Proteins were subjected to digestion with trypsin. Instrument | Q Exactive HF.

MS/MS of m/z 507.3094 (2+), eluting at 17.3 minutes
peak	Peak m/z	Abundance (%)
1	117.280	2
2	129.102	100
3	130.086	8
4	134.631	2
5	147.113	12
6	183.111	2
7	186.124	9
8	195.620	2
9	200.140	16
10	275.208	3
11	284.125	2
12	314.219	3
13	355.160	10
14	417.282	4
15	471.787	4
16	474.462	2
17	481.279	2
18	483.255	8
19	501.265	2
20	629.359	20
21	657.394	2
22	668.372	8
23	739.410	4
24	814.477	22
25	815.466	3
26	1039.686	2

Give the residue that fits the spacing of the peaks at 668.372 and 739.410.
The difference is 71.038, which corresponds to alanine (A), residue mass 71.037.

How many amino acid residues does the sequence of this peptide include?
Number of residues: 10.

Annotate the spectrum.
147.11: y1, 275.21: y2, 417.28: y4, 629.36: y6, 814.48: y8, 471.79: y9^2+, 200.14: b2, 668.37: b7, 739.41: b8, 129.10: y1-H2O, 130.09: y1-NH3, 183.11: b2-NH3, 186.12: KG internal, 284.13: PDA internal, 314.22: KGK internal, 355.16: PDAA internal, 483.26: PDAAK internal

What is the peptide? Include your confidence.
AKGKPDAAKK (very strong)

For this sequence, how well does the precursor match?
By calculation the m/z is 507.3087, which means an error of +1.3 ppm.

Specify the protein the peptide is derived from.
High mobility group protein B1 (HMGB1, P09429), residues 164 to 173.